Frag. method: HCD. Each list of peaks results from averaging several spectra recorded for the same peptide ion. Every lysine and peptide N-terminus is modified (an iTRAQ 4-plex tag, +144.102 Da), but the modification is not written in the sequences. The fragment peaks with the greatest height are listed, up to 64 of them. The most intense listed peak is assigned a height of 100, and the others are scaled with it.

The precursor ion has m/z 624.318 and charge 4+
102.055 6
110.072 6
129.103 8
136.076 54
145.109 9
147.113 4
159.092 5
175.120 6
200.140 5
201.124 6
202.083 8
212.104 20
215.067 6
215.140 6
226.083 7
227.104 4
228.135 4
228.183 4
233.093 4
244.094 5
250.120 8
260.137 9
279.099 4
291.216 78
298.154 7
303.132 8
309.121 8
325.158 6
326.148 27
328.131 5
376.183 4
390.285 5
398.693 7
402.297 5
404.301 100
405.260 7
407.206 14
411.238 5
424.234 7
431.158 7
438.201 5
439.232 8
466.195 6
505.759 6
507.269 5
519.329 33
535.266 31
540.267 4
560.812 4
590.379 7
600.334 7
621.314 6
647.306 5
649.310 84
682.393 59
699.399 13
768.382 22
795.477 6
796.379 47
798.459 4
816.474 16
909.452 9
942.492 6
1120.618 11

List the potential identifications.
  DFQNFITSNYPNNIYDLK, probability 99%

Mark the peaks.
404.301 y2, 649.310 b4, 291.216 y1, 682.393 y4, 136.076 Y immonium, 796.379 b5, 519.329 y3, 535.266 b3, 326.148 internal PNN, 768.382 a5, 212.104 internal PN, 407.206 b2, 1120.618 y8, 145.109 whole tag, 260.137 b1, 303.132 internal TSN, 202.083 internal SN, 439.232 internal PNNI, 621.314 a4, 466.195 internal TSNY, 795.477 y5, 215.140 internal IT, 200.140 internal NI-CO, 507.269 a3, 228.135 internal NI, 279.099 internal YD, 560.812 y8^2+